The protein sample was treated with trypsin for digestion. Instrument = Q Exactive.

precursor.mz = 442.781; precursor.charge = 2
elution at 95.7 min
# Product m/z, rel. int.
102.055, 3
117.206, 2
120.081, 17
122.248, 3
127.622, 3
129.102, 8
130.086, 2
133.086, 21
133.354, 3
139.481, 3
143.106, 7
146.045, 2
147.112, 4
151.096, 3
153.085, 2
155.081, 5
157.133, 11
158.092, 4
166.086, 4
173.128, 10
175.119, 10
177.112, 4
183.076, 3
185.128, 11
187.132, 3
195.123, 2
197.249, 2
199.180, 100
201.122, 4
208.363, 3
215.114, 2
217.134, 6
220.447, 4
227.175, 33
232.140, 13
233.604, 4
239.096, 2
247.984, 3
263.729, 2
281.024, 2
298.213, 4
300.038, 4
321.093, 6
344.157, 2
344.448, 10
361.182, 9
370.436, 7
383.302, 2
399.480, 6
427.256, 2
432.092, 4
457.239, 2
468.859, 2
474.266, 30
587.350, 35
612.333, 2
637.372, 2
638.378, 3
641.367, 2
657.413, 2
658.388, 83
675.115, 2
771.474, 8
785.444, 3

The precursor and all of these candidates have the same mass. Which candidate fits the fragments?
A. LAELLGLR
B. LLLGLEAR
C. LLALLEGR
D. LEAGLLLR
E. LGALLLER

Chosen: C (LLALLEGR). b and y ions that find a matching peak: 4 for A, 4 for B, 9 for C, 2 for D and 2 for E.

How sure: 99%
Ions assigned: 102.06 is Imm-E, 157.13 is internal-LA-CO, 158.09 is y1-NH3, 175.12 is y1, 185.13 is internal-LA, 199.18 is a2, 215.11 is y2-NH3, 227.18 is b2, 232.14 is y2, 298.21 is b3, 344.16 is y3-NH3, 361.18 is y3, 427.26 is internal-ALLE, 457.24 is y4-NH3, 474.27 is y4, 587.35 is y5, 641.37 is y6-NH3, 658.39 is y6, 771.47 is y7